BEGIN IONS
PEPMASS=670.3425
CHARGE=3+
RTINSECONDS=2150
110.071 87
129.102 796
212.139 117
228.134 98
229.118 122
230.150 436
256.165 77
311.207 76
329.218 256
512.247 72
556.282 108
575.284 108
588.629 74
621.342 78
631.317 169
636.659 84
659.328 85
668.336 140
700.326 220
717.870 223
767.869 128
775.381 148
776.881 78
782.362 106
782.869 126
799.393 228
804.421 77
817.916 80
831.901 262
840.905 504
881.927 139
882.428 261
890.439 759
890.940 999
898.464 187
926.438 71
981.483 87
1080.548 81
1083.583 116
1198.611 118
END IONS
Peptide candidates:
- TKVMDVHDGKVVSTHEQV | 0.99
Mods: none | Theoretical neutral mass: 2008.0048 Da | Precursor error: +0.4 ppm | Intensity explained: 78% | Backbone bonds with an ion: 13 of 17 | Source protein: Keratin, type I cytoskeletal 14 (KRT14, P02533) | Location: 450-467 | Stretches of unproven order: G9-K10, S13-T14, E16-V18
What each peak is:
512.247: y_4
700.326: y_6
799.393: y_7
898.464: y_8
1083.583: y_10
1198.611: y_11
668.336: y_12 2+
717.870: y_13 2+
775.381: y_14 2+
840.905: y_15 2+
890.439: y_16 2+
636.659: y_17 3+
230.150: b_2
329.218: b_3
575.284: b_5
926.438: b_8
556.282: b_10 2+
817.916: b_15 2+
228.134: y_2-H2O
229.118: y_2-NH3
782.362: y_7-NH3
659.328: y_12-H2O 2+
831.901: y_15-H2O 2+
881.927: y_16-NH3 2+
212.139: b_2-H2O
311.207: b_3-H2O
110.071: Imm-H
882.428: y_16-NH3 2+ M+1
890.940: y_16 2+ M+1

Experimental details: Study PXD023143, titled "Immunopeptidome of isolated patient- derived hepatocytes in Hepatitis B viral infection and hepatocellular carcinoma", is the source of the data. The sample is from Homo sapiens. Sample details: extract: HLA-I bound peptides (immunoprecipitation). These are peptides measured without any protease digest. Instrument = Orbitrap Fusion Lumos; fragmentation = HCD.